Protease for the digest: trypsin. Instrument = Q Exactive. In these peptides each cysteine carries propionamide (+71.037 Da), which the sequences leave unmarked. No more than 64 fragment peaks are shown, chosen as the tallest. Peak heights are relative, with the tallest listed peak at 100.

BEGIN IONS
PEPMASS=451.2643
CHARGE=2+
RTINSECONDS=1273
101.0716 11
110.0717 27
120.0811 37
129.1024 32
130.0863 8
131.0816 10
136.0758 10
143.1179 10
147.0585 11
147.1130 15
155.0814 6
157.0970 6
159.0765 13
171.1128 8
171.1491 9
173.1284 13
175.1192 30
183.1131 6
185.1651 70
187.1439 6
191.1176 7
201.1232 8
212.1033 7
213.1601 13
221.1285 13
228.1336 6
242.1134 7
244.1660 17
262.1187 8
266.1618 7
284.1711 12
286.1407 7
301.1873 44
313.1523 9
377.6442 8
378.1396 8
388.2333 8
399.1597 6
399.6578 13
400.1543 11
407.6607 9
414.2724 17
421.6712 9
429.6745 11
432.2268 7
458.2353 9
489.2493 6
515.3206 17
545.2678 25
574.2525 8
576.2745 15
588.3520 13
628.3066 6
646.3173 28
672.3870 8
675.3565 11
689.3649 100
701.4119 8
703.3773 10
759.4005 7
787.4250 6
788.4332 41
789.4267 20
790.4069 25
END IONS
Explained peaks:
y6	689.3649
a2	185.1651
y3	301.1873
y7	788.4332
y1-H2O	129.1024
y5	515.3206
y2	244.1660
y4	414.2724
y1	147.1130
b2	213.1601
y1-NH3	130.0863
Peptide call: IVCTIGPK - 0.99
Modifications: only the fixed ones
Formula: C40H72N10O11S
Error: +4.2 ppm
Matched intensity: 38%
Bond coverage: 7 of 7
Apparently also in the isolation window: TGTAFNITSSSHK (3+, m/z 450.89): b2 159.0765, y2 284.1711, y4 458.2353, y5 545.2678, y6 646.3173, y7 759.4005